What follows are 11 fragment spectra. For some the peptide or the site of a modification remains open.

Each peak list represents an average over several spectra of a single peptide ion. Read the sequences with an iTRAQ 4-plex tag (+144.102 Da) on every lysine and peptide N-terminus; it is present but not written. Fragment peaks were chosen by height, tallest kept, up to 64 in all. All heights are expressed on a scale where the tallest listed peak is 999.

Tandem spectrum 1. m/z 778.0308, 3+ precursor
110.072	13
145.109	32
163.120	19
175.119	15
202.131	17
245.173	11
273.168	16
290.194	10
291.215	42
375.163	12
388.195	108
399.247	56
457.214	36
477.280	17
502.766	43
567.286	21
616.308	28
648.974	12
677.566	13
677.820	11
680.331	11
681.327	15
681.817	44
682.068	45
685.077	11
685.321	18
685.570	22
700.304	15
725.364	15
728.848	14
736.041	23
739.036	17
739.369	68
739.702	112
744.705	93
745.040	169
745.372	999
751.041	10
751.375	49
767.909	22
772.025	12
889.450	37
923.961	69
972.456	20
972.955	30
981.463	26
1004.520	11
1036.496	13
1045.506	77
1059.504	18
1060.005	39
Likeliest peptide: GADS[Phospho]GGEKEEGANREGEK
Match confidence: 99%
Could also be: -
Protein: Protein PBDC1 (Pbdc1, Q9D0B6)
Fragment assignments:
* 145.11 = intact tag
* 202.13 = b1
* 245.17 = a2
* 273.17 = b2
* 291.22 = y1
* 388.20 = b3
* 457.21 = b4-H3PO4
* 477.28 = y3
* 502.77 = y8++
* 567.29 = y9++
* 648.97 = y15+++
* 700.30 = b7-H3PO4
* 745.37 = prec-H3PO4+++
* 767.91 = y11++
* 772.03 = prec-H2O+++
* 889.45 = y14++
* 923.96 = y15-H3PO4++
* 972.46 = b17-H3PO4++
* 972.96 = y15++
* 1004.52 = y8

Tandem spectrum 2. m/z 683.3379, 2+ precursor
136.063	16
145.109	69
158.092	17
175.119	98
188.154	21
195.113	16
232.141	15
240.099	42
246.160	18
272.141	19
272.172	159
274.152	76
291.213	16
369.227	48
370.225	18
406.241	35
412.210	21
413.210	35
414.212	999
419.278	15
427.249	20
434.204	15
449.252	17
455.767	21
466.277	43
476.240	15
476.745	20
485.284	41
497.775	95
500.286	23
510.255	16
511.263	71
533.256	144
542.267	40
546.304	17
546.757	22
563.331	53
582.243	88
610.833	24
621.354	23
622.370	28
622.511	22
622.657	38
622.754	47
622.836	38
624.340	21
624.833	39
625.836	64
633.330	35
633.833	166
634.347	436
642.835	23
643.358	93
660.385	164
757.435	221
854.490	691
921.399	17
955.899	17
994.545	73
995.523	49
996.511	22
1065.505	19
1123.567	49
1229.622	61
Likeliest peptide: EGT[Phospho]PPPPPPPR
Match confidence: 99%
Could also be: -
Protein: Nuclear receptor corepressor 2 (Ncor2, Q9WU42)
Fragment assignments:
* 145.11 = intact tag
* 158.09 = y1-NH3
* 175.12 = y1
* 195.11 = int. PP
* 246.16 = a1
* 272.17 = y2
* 274.15 = b1
* 369.23 = y3
* 370.23 = y3 iso1
* 414.21 = b3-H3PO4
* 449.25 = y4-NH3
* 466.28 = y4
* 497.78 = y10-H3PO4++
* 511.26 = b4-H3PO4
* 546.30 = y5-NH3
* 563.33 = y5
* 634.35 = prec-H3PO4++
* 643.36 = y6-NH3
* 660.39 = y6
* 757.44 = y7
* 854.49 = y8
* 994.55 = y10-H3PO4

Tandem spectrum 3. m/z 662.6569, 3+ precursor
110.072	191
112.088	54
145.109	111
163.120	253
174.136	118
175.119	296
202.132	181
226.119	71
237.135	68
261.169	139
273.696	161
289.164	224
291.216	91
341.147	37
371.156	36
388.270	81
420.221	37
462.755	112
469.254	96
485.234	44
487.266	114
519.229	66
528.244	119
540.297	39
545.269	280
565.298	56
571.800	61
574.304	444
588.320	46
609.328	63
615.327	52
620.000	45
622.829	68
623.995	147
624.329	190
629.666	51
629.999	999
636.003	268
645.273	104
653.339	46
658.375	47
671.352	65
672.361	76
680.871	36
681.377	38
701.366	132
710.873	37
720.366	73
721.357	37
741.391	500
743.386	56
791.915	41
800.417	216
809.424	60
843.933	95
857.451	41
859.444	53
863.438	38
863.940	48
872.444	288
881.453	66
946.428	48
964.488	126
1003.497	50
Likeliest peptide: GSPTPSPRPGS[Phospho]PVPGSER
Match confidence: 99%
Could also be: -
Protein: GAS2-like protein 1 (Gas2l1, Q8JZP9)
Fragment assignments:
* 112.09 = imm. R-NH3
* 145.11 = intact tag
* 174.14 = a1
* 175.12 = y1
* 202.13 = b1
* 261.17 = a2
* 289.16 = b2
* 371.16 = int. PGSE
* 462.76 = b8++
* 469.25 = b4-H2O
* 487.27 = b4
* 528.24 = y5-NH3
* 545.27 = y5
* 574.30 = b11-H3PO4++
* 609.33 = y12-H3PO4++
* 622.83 = b12-H3PO4++
* 630.00 = prec-H3PO4+++
* 653.34 = b6-H2O
* 671.35 = b6
* 672.36 = b13-H3PO4++
* 701.37 = y14-H3PO4++
* 721.36 = b13++
* 741.39 = y7
* 800.42 = y16-H3PO4++
* 843.93 = y17-H3PO4++
* 857.45 = b17-H3PO4++
* 964.49 = y10-H3PO4

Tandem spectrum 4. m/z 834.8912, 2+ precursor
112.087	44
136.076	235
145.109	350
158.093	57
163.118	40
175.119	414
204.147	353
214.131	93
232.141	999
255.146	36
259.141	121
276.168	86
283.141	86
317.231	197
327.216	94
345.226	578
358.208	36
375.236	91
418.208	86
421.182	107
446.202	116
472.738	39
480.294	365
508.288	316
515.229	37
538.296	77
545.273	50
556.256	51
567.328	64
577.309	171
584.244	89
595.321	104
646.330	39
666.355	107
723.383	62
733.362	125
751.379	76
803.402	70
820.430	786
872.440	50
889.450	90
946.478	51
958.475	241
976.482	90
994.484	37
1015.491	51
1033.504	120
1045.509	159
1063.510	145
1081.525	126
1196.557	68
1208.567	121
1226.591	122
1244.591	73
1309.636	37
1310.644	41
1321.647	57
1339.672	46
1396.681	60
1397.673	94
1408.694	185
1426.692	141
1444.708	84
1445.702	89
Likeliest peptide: SLYSSS[Phospho]PGGAYVTR
Match confidence: 90%
Could also be: SLYSS[Phospho]SPGGAYVTR - 10%
The fragments leave the site open.
Protein: Vimentin (Vim, P20152)
Fragment assignments (top candidate):
* 112.09 = imm. R-NH3
* 136.08 = imm. Y
* 145.11 = intact tag
* 158.09 = y1-NH3
* 175.12 = y1
* 204.15 = a1
* 232.14 = b1
* 259.14 = y2-NH3
* 276.17 = y2
* 283.14 = int. PGGA
* 317.23 = a2
* 327.22 = b2-H2O
* 345.23 = b2
* 358.21 = y3-NH3
* 375.24 = y3
* 446.20 = int. PGGAY
* 480.29 = a3
* 508.29 = b3
* 538.30 = y4
* 545.27 = int. PGGAYV
* 567.33 = a4
* 577.31 = b4-H2O
* 595.32 = b4
* 666.36 = y6
* 723.38 = y7
* 751.38 = b6-H3PO4
* 803.40 = y8-NH3
* 820.43 = y8
* 889.45 = y9-H3PO4
* 976.48 = y10-H3PO4
* 1033.50 = b10-H3PO4
* 1063.51 = y11-H3PO4
* 1196.56 = b11-H3PO4
* 1226.59 = y12-H3PO4
* 1339.67 = y13-H3PO4
* 1396.68 = b13-H3PO4
* 1397.67 = b13-H3PO4 iso1

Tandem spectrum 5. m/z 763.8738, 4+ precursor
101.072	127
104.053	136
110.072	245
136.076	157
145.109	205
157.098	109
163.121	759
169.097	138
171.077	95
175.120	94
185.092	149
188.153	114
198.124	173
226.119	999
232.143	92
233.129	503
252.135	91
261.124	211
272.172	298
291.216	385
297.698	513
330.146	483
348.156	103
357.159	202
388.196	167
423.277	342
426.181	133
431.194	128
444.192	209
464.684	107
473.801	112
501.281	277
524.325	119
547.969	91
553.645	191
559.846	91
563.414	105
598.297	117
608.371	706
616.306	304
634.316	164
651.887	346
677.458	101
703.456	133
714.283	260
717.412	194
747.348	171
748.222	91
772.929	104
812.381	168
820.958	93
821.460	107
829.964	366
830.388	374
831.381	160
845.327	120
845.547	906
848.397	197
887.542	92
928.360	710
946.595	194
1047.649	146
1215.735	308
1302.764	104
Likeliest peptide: SS[Phospho]SLDMTPYSTPQMSPATTPANKK
Match confidence: 55%
Could also be: SSS[Phospho]LDMTPYSTPQMSPATTPANKK - 45%
The fragments leave the site open.
Protein: GTPase-activating protein and VPS9 domain-containing protein 1 (Gapvd1, Q6PAR5)
Fragment assignments (top candidate):
* 101.07 = imm. Q
* 104.05 = imm. M
* 136.08 = imm. Y
* 145.11 = intact tag
* 157.10 = int. SP-CO
* 169.10 = int. PA
* 185.09 = int. SP
* 198.12 = int. PQ-CO
* 226.12 = int. PQ
* 232.14 = b1
* 233.13 = int. PY-CO
* 261.12 = int. PY
* 291.22 = y1
* 330.15 = int. MTP
* 348.16 = int. PYS
* 357.16 = int. PQM
* 388.20 = b3-H3PO4
* 423.28 = y5++
* 444.19 = int. PQMS
* 473.80 = y6++
* 501.28 = b4-H3PO4
* 524.33 = y7++
* 553.65 = y13+++
* 559.85 = y8++
* 563.41 = y2
* 608.37 = y9++
* 616.31 = b5-H3PO4
* 651.89 = y10++
* 677.46 = y3
* 714.28 = b5
* 717.41 = y11++
* 747.35 = b6-H3PO4
* 772.93 = y12-NH3++
* 820.96 = y13-H2O++
* 821.46 = y13-H2O++ iso1
* 829.96 = y13++
* 845.33 = b6
* 845.55 = y5
* 848.40 = b7-H3PO4
* 928.36 = b7-H2O
* 946.60 = y6
* 1047.65 = y7
* 1215.74 = y9
* 1302.76 = y10

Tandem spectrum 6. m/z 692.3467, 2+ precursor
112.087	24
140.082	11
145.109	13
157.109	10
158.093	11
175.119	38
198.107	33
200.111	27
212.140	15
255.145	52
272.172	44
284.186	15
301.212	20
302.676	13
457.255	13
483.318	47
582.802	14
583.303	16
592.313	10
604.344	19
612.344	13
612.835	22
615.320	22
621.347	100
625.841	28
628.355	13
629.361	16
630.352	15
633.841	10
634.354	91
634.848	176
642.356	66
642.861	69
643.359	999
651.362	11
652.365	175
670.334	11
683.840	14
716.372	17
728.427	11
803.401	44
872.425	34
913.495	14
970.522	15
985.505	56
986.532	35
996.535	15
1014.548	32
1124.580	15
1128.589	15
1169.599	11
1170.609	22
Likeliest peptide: RLS[Phospho]STGGQTPR
Match confidence: 98%
Could also be: -
Protein: Protein IWS1 homolog (Iws1, Q8C1D8)
Fragment assignments:
* 112.09 = imm. R-NH3
* 145.11 = intact tag
* 157.11 = y1-H2O
* 158.09 = y1-NH3
* 175.12 = y1
* 255.15 = y2-NH3
* 272.17 = y2
* 301.21 = b1
* 457.26 = b8-H3PO4++
* 483.32 = b3-H3PO4
* 615.32 = y6
* 643.36 = prec-H3PO4++
* 683.84 = prec-NH3++
* 716.37 = y7
* 728.43 = b6-H3PO4
* 803.40 = y8
* 872.43 = y9-H3PO4
* 913.50 = b8-H3PO4
* 985.51 = y10-H3PO4
* 1014.55 = b9-H3PO4

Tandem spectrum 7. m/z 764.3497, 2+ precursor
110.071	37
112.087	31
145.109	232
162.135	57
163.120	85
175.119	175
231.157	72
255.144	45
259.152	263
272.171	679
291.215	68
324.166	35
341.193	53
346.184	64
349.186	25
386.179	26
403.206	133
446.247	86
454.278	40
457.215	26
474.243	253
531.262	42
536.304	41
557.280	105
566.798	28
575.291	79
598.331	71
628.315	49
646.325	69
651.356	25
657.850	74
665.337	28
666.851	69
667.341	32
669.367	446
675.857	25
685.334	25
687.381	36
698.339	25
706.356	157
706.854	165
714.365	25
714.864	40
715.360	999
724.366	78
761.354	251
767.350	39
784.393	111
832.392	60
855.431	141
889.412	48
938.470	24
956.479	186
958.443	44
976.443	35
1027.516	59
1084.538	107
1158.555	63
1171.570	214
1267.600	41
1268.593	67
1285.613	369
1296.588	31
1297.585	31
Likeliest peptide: NSGATADAGSIS[Phospho]PR
Match confidence: 99%
Could also be: -
Protein: DNA excision repair protein ERCC-5 (Ercc5, P35689)
Fragment assignments:
* 112.09 = imm. R-NH3
* 145.11 = intact tag
* 175.12 = y1
* 231.16 = a1
* 255.14 = y2-NH3
* 259.15 = b1
* 272.17 = y2
* 341.19 = y3-H3PO4
* 346.18 = b2
* 386.18 = b3-NH3
* 403.21 = b3
* 446.25 = a4
* 454.28 = y4-H3PO4
* 457.22 = b4-NH3
* 474.24 = b4
* 557.28 = b5-H2O
* 575.29 = b5
* 598.33 = y6-H3PO4
* 628.32 = b6-H2O
* 646.33 = b6
* 669.37 = y7-H3PO4
* 715.36 = prec-H3PO4++
* 761.35 = b7
* 767.35 = y7
* 784.39 = y8-H3PO4
* 832.39 = b8
* 855.43 = y9-H3PO4
* 889.41 = b9
* 956.48 = y10-H3PO4
* 958.44 = b10-H2O
* 976.44 = b10
* 1027.52 = y11-H3PO4
* 1084.54 = y12-H3PO4
* 1158.56 = b12-H3PO4
* 1171.57 = y13-H3PO4

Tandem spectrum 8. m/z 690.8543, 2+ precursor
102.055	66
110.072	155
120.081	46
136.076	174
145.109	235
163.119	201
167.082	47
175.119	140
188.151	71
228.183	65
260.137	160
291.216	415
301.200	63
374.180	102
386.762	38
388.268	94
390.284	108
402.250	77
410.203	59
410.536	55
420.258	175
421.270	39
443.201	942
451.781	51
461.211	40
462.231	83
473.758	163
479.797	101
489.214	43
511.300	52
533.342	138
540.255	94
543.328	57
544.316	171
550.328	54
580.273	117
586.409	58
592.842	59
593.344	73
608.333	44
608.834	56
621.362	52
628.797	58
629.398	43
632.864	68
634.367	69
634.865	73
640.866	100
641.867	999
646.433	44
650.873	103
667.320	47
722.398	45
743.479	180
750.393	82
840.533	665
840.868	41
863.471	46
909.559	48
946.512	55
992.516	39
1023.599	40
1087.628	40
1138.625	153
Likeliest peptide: DGGS[Phospho]PPLLEK
Match confidence: 99%
Could also be: -
Protein: BCL-6 corepressor (Bcor, Q8CGN4)
Fragment assignments:
* 102.06 = imm. E
* 145.11 = intact tag
* 260.14 = b1
* 291.22 = y1
* 374.18 = b3
* 402.25 = y2-H2O
* 420.26 = y2
* 443.20 = b4-H3PO4
* 533.34 = y3
* 540.26 = b5-H3PO4
* 550.33 = int. PPLLE
* 629.40 = y4-NH3
* 641.87 = prec-H3PO4++
* 646.43 = y4
* 743.48 = y5
* 750.39 = b7-H3PO4
* 840.53 = y6
* 863.47 = b8-H3PO4
* 909.56 = y7-H3PO4
* 992.52 = b9-H3PO4
* 1023.60 = y9-H3PO4

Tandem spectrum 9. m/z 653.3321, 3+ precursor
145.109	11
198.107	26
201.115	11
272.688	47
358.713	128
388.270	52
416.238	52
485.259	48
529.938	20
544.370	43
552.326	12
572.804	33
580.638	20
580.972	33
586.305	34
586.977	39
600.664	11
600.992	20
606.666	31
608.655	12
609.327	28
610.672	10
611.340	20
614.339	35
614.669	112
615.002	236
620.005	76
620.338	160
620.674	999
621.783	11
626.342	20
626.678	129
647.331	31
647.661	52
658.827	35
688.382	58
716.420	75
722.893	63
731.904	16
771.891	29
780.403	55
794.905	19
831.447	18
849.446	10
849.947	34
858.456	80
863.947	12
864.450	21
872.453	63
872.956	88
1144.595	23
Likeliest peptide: RDS[Phospho]SGGAKDGDRPK
Match confidence: 90%
Could also be: RDSS[Phospho]GGAKDGDRPK - 10%
The fragments leave the site open.
Protein: 5'-AMP-activated protein kinase subunit beta-1 (Prkab1, Q9R078)
Fragment assignments (top candidate):
* 145.11 = intact tag
* 272.69 = y3++
* 358.71 = y5++
* 388.27 = y2
* 416.24 = b2
* 485.26 = b3-H3PO4
* 544.37 = y3
* 552.33 = y7++
* 572.80 = b9-H3PO4++
* 620.67 = prec-H3PO4+++
* 647.33 = prec-H2O+++
* 647.66 = prec-NH3+++
* 658.83 = b11-H3PO4++
* 688.38 = y11++
* 716.42 = y5
* 722.89 = y12-H3PO4++
* 780.40 = y13-H3PO4++
* 831.45 = y6
* 1144.60 = b9-H3PO4

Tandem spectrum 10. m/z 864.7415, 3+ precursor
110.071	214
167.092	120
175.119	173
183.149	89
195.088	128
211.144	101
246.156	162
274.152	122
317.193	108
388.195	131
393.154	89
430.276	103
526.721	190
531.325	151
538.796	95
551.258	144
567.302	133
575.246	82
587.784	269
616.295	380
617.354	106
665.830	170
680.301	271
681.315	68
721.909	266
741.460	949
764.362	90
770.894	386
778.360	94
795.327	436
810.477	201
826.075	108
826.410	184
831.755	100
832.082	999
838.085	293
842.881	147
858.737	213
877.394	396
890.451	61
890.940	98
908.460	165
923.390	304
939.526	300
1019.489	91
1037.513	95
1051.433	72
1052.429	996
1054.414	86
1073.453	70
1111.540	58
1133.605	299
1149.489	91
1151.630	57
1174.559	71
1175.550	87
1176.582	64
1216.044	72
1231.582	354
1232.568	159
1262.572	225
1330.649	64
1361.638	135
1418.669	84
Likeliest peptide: ENYEDQEPLVGHES[Phospho]PITLAAR
Match confidence: 99%
Could also be: -
Protein: 182 kDa tankyrase-1-binding protein (Tnks1bp1, P58871)
Fragment assignments:
* 110.07 = imm. H
* 167.09 = int. GH-CO
* 175.12 = y1
* 183.15 = int. PL-CO
* 195.09 = int. GH
* 211.14 = int. PL
* 246.16 = y2
* 274.15 = b1
* 317.19 = y3
* 388.20 = b2
* 430.28 = y4
* 531.33 = y5
* 538.80 = y10-H3PO4++
* 551.26 = b3
* 567.30 = y11-H3PO4++
* 587.78 = y10++
* 616.30 = y11++
* 665.83 = y12++
* 680.30 = b4
* 681.32 = y18+++
* 721.91 = y14-H3PO4++
* 741.46 = y7
* 770.89 = y14++
* 778.36 = b12++
* 795.33 = b5
* 810.48 = y8-H3PO4
* 826.41 = y15-H2O++
* 832.08 = prec-H3PO4+++
* 842.88 = b13++
* 858.74 = prec-H2O+++
* 877.39 = b14-H3PO4++
* 890.45 = y8-H2O
* 890.94 = y16-NH3++
* 908.46 = y8
* 923.39 = b6
* 939.53 = y9-H3PO4
* 1019.49 = y9-H2O
* 1052.43 = b7
* 1073.45 = b17-NH3++
* 1133.61 = y11-H3PO4
* 1149.49 = b8
* 1174.56 = y10
* 1175.55 = y10 iso1
* 1231.58 = y11
* 1232.57 = y11 iso1
* 1262.57 = b9
* 1330.65 = y12
* 1361.64 = b10

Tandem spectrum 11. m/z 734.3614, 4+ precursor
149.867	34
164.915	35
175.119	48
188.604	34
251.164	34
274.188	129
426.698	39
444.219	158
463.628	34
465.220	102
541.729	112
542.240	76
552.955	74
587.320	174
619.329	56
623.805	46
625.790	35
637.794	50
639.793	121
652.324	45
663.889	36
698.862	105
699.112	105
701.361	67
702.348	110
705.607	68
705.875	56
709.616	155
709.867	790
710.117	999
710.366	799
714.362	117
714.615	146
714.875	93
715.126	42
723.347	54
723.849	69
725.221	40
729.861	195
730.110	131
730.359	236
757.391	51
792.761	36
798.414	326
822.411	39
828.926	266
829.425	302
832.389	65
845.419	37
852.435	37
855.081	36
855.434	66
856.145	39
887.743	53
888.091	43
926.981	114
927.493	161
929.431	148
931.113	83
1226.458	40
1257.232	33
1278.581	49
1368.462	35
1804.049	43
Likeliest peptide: ETS[Phospho]PTRGEPVPAWEGKSPEQEVR
Match confidence: 70%
Could also be: ET[Phospho]SPTRGEPVPAWEGKSPEQEVR - 15%; something else - 15%
The fragments leave the site open.
Protein: Microtubule-associated protein 1A (Map1a, Q9QYR6)
Fragment assignments (top candidate):
* 175.12 = y1
* 274.19 = y2
* 444.22 = b3-H3PO4
* 541.73 = b8++
* 542.24 = b8++ iso1
* 552.96 = y13+++
* 587.32 = y9++
* 639.79 = b10++
* 709.87 = prec-H3PO4++++
* 710.12 = prec-H3PO4++++ iso1
* 710.37 = prec-H3PO4++++ iso2
* 723.85 = b12++
* 729.86 = prec-H2O++++
* 730.11 = prec-NH3++++
* 730.36 = prec-NH3++++ iso1
* 757.39 = y6
* 798.41 = y20+++
* 828.93 = y13++
* 829.43 = y13++ iso1
* 855.43 = b7-H3PO4
* 887.74 = b21+++
* 888.09 = b21+++ iso1
* 926.98 = y15++
* 927.49 = y15++ iso1
* 1278.58 = b10

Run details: The specimen is from Mus musculus. Tandem mass spectra were obtained by HCD.